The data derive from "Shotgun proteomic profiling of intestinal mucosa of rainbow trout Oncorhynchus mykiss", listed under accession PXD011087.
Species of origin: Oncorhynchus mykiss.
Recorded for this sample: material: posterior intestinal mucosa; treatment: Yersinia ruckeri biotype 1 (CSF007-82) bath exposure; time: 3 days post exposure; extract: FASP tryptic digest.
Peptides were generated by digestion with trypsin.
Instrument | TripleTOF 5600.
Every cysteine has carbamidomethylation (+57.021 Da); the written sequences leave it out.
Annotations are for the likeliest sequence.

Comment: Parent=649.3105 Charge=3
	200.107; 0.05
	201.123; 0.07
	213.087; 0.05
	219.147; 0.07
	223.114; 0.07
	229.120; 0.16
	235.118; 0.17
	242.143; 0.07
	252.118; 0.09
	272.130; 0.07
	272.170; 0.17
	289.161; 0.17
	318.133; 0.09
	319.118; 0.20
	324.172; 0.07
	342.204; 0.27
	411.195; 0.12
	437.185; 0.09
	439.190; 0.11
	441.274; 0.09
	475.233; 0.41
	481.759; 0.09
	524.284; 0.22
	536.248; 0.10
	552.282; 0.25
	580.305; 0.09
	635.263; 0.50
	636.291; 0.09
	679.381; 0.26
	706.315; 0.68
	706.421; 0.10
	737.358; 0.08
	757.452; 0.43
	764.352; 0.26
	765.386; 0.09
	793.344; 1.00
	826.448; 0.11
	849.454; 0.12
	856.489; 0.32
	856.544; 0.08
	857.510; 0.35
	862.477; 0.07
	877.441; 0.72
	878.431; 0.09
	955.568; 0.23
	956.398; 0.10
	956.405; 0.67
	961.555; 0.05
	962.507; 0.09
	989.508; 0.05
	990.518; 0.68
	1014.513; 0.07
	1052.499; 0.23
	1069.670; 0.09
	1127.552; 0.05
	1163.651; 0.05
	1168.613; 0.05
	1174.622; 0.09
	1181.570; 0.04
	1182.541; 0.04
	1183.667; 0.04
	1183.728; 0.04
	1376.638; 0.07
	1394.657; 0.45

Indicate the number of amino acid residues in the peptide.
Length: 16 residues.

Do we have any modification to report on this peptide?
Modifications to report: none.

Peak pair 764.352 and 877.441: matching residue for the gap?
gap=113.089; residue=leucine or isoleucine (L/I); residue mass=113.084

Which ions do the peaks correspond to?
a2	201.12
int. PD	213.09
b2	229.12
int. HP	235.12
y2-NH3	272.13
y2	289.16
y4^2	318.13
int. DLI	342.20
int. DSVH	439.19
y3	475.23
a5	524.28
b5	552.28
y4	635.26
y5	706.32
b7	764.35
y6	793.34
b8	877.44
y7	956.41
b9	990.52
y11-H2O	1376.64
y11	1394.66

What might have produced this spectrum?
IDSVHPDLIYSACWNR (0.99)

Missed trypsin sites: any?
None were missed.

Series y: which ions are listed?
y2, y3, y4, y5, y6, y7 and y11.

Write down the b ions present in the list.
b2, b5, b7, b8 and b9.

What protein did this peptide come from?
Coronin (LOC110538621, A0A8C7NGX9), residues 194 to 209 (not unique: other genes encoding it, 1).